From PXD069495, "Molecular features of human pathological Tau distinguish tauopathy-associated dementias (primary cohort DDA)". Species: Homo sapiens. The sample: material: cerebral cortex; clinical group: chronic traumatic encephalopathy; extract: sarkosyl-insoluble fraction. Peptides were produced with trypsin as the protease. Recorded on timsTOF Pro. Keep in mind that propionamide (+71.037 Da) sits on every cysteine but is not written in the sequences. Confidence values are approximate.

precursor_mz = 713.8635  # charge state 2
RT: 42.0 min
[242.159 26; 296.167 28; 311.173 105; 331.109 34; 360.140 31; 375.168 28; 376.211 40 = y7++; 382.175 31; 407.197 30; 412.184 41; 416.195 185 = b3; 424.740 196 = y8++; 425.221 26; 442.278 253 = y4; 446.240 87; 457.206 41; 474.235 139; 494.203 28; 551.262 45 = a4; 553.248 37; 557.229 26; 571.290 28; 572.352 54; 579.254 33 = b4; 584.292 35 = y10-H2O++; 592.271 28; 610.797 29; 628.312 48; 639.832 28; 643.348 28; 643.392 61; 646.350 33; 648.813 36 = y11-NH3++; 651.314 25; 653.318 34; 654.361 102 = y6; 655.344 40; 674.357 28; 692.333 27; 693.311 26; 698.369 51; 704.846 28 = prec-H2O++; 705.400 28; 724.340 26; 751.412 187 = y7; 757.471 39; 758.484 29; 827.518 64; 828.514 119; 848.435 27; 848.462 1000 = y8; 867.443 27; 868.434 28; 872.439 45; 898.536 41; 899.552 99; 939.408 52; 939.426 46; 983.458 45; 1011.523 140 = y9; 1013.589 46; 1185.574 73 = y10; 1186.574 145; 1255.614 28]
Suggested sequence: LQCYPPPDPAVR, firm, 99%
Modified residues: only the fixed ones | Monoisotopic mass: 1425.7075 Da | Mass error: +3.5 ppm | Intensity explained: 51% | From protein: AP-2 complex subunit alpha-2 (AP2A2, O94973) | Observed mass: 1425.712 Da | Specificity: one end was not made by the enzyme | Residues whose order the peaks leave open: L1-Q2, P7-D8, P9-R12